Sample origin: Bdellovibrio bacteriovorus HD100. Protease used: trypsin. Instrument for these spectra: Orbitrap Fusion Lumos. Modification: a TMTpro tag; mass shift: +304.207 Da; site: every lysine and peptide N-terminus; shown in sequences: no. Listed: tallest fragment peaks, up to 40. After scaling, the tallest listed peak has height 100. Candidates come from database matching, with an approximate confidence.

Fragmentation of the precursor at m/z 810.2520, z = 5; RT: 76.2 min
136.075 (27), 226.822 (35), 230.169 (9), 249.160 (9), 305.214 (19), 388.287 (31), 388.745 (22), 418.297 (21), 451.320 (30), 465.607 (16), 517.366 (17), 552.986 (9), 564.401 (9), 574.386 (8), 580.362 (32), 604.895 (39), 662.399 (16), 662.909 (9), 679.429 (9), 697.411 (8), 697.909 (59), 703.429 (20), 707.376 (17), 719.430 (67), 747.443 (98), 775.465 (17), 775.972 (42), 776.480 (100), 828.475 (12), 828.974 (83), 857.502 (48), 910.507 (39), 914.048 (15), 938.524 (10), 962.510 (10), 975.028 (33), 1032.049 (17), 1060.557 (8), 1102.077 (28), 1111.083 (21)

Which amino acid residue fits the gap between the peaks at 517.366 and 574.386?
Delta = 57.020; match: glycine (G) (residue mass 57.021).

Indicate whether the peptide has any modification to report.
No modifications to list.

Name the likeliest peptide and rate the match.
  IVGESGDKVYYENGTLYINDKPVEK (0.99)

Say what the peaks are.
136.075	imm Y
305.214	tag ion
388.745	y4++
418.297	b1+
451.320	y1+
517.366	b2+
574.386	b3+
580.362	y2+
604.895	y5++
679.429	y3+
697.909	b8++
703.429	b4+
719.430	y7++
747.443	b9++
775.465	INDK internal
775.972	y8++
776.480	y4+
828.974	b10++
857.502	y9++
910.507	b11++
914.048	y10++
962.510	b7+
975.028	b12++
1032.049	b13++
1060.557	b14++
1102.077	b15-H2O++
1111.083	b15++

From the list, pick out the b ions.
b1, b2, b3, b4, b7, b8, b9, b10, b11, b12, b13, b14 and b15.

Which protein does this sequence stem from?
Signal peptidase I (lepB, Q6MPK1), residues 105 to 129.

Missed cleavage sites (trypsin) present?
The number of missed sites is 1: after K8.